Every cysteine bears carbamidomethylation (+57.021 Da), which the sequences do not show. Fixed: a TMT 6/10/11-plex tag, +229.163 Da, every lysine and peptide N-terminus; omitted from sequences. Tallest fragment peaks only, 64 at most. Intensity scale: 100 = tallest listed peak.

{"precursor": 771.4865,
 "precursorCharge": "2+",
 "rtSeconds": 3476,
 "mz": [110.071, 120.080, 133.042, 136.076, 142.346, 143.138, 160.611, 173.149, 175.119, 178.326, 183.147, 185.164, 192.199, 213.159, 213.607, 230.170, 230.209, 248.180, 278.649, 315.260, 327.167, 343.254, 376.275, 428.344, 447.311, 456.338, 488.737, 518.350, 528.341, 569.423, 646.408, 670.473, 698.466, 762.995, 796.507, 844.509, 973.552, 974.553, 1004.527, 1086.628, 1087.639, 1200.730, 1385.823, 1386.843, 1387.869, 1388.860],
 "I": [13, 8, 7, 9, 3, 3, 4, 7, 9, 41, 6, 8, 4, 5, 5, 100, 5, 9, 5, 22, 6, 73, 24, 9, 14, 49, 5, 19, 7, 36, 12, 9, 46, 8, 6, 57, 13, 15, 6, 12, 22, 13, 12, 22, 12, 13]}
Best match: LILEPTQAAK - 0.99
Share of listed intensity explained: 65% | Cleavages seen: 8 of 9 | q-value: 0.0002 | Protein: Midasin (MDN1, Q9NU22) | Location: 5333-5342
Fragment ions: 230.170 [tag ion]; 343.254 [b1]; 844.509 [y6]; 456.338 [b2]; 698.466 [b4]; 569.423 [b3]; 376.275 [y1]; 315.260 [a1]; 518.350 [y3]; 974.553 [y7 isotope]; 447.311 [y2]; 973.552 [y7]; 1086.628 [y8]; 646.408 [y4]; 428.344 [a2]; 670.473 [a4]; 327.167 [int PTQ]

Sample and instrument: Origin (species): Homo sapiens. Recorded for this sample: material: cultured cells. Digestion was done with trypsin. MS instrument: Orbitrap Fusion Lumos | fragmentation: HCD.